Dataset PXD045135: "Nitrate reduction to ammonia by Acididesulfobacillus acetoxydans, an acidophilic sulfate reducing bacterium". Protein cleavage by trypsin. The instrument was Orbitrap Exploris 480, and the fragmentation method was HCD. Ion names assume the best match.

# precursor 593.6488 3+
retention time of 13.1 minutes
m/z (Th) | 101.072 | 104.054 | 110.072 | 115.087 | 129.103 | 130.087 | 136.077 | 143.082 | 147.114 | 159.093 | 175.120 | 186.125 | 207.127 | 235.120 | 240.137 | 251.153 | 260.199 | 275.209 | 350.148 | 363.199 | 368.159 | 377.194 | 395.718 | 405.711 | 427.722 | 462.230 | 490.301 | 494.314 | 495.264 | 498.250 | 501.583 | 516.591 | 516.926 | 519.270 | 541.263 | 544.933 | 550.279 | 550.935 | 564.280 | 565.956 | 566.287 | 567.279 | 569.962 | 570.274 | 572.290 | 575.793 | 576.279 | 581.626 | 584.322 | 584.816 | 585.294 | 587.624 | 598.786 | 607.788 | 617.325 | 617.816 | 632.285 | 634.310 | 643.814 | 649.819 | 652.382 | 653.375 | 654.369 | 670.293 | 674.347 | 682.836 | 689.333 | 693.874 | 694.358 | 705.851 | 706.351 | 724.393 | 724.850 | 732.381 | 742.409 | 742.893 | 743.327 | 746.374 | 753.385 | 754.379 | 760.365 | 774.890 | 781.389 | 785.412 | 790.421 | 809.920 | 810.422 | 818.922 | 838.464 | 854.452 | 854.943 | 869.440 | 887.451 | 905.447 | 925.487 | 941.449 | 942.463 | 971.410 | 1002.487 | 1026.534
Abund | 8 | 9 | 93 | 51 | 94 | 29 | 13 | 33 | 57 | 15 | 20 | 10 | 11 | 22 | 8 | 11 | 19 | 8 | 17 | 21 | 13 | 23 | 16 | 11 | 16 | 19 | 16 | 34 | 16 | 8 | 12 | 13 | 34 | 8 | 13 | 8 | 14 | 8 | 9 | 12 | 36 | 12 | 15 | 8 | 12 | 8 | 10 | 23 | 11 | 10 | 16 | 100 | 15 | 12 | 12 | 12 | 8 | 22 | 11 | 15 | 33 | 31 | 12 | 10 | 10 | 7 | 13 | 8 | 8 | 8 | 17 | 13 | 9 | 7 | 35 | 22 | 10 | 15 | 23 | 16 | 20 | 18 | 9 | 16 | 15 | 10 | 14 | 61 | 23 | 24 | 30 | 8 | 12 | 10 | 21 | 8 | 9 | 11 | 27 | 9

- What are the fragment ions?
  147.114 y1 +K | 260.199 y2 +I | 494.314 y4 +PH | 652.382 y6 +SA | 838.464 y7 +W | 925.487 y8 +S | 1026.534 y9 +T | 790.421 y13++ | 818.922 y14++ +G | 854.452 y15++ +A | 569.962 y15+++ | 143.082 b2 +AA | 519.270 b5 +GYR | 753.385 b7 +PH | 377.194 b7++ | 427.722 b8++ +T | 941.449 b9 +S | 564.280 b10++ +W | 607.788 b11++ +S | 760.365 b14++ +APH | 129.103 y1-H2O | 130.087 y1-NH3 | 809.920 y14-H2O++ | 810.422 y14-NH3++ | 462.230 b9-H2O++ | 598.786 b11-H2O++ | 634.310 b12-H2O++ | 682.836 b13-H2O++ | 115.087 a2 | 110.072 immonium H | 136.077 immonium Y | 159.093 immonium W

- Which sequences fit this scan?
  * AAGYRPHTSWSAPHIK	0.90